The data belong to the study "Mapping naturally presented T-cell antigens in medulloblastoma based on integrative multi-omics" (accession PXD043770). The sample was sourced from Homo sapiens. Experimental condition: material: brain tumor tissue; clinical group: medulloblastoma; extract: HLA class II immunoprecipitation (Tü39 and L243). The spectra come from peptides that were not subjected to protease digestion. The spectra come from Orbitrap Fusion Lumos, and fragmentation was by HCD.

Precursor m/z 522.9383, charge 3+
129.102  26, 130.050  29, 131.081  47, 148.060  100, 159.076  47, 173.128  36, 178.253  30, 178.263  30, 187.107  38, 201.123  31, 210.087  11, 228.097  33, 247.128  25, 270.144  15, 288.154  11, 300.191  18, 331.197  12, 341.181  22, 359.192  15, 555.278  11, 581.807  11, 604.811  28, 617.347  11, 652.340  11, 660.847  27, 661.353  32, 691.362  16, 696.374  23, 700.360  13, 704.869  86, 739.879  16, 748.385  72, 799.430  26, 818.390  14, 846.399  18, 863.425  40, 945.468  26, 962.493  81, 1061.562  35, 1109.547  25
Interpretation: ASSIVYKKEGEQVE (0.99)
Modified residues: none | Elemental formula: C68H111N17O25 | Matched intensity: 63% | Bonds covered: 8 of 13 | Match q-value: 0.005 | Protein match: T-cell surface glycoprotein CD4 (CD4, P01730) | Protein's organism: Homo sapiens | Observed mass: 1565.793 Da | Order taken from the database: Y6-K7, K8-Q12
Fragment ions: 148.060 is y1+, 704.869 is y12++, 748.385 is y13++, 131.081 is a2+, 159.076 is b2+, 173.128 is int. SI-CO, 228.097 is b3-H2O+, 661.353 is y11++, 201.123 is int. SI, 130.050 is y1-H2O+, 604.811 is y10++, 660.847 is b12++, 247.128 is y2+, 1109.547 is y9+, 341.181 is b4-H2O+, 300.191 is int. SIV, 739.879 is y13-NH3++, 270.144 is int. SSI-H2O, 359.192 is b4+, 818.390 is y7+, 331.197 is a4+, 555.278 is y9++, 288.154 is int. SSI